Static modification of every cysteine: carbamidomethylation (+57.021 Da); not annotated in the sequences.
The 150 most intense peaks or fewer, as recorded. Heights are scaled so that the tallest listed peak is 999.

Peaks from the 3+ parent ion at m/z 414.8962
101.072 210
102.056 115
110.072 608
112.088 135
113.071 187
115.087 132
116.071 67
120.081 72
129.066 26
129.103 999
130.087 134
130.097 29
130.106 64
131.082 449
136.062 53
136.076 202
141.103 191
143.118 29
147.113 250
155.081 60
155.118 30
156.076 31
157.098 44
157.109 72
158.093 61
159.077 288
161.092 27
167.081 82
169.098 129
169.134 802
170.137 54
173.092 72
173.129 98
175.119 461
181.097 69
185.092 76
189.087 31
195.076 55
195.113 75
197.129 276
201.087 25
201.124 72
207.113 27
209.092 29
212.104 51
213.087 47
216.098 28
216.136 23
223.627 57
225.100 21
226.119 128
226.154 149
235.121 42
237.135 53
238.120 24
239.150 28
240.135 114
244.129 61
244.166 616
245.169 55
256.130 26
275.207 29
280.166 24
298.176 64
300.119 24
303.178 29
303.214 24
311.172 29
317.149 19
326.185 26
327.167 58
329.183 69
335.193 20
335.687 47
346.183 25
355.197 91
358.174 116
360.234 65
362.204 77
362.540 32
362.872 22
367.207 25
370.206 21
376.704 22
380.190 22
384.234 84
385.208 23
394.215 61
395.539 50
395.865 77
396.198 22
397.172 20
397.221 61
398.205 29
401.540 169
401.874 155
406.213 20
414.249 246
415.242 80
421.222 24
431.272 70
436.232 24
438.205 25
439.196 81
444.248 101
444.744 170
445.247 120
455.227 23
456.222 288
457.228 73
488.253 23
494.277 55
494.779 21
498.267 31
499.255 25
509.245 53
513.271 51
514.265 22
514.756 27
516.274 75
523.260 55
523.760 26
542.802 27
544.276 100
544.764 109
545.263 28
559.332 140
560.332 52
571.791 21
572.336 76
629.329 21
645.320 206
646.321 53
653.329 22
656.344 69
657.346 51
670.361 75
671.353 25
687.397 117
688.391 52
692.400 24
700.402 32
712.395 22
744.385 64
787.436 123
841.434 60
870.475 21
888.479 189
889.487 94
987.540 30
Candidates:
1. ASPVTSQKAEPK (0.99)
Chemical formula: C53H91N15O19 | Calculated monoisotopic mass: 1241.6616 Da | Precursor error: +4.2 ppm | Cleavages seen: 10 of 11 | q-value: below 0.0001 | Species: Neurospora crassa | Order not fixed by the main ion series: A1-S2
Fragment matches: 147.11 [y(1)+]; 244.17 [y(2)+]; 444.25 [y(4)+]; 572.34 [y(5)+]; 700.40 [y(6)+]; 787.44 [y(7)+]; 394.22 [y(7)++]; 888.48 [y(8)+]; 444.74 [y(8)++]; 987.54 [y(9)+]; 494.28 [y(9)++]; 542.80 [y(10)++]; 362.20 [y(10)+++]; 159.08 [b(2)+]; 256.13 [b(3)+]; 355.20 [b(4)+]; 870.48 [b(9)+]; 129.10 [y(1)-H2O+]; 130.09 [y(1)-NH3+]; 226.15 [y(2)-H2O+]; 385.21 [y(7)-H2O++]; 436.23 [y(8)-NH3++]; 238.12 [b(3)-H2O+]; 653.33 [b(7)-H2O+]; 131.08 [a(2)+]; 280.17 [internal PVT-H2O]; 298.18 [internal PVT]; 311.17 [internal KAE-H2O]; 329.18 [internal KAE]; 513.27 [internal PVTSQ]; 101.07 [imm(Q)]; 102.06 [imm(E)]; 130.11 [y(1)-H2O+ 13C]; 245.17 [y(2)+ 13C]; 362.54 [y(10)+++ 13C]; 362.87 [y(10)+++ 13C2]; 445.25 [y(8)++ 13C]; 494.78 [y(9)++ 13C]; 889.49 [y(8)+ 13C]

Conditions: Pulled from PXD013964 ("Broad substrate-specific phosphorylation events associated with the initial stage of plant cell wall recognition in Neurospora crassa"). The sample was taken from Neurospora crassa. Recorded for this sample: strain: FGSC 2489; genotype: wild type; medium: Vogel's salts, pre-grown on 2% sucrose; treatment: D-galacturonic acid + L-rhamnose; dose: 1 mM each; time: 2 minute. The digestion used trypsin. The instrument used was Q Exactive.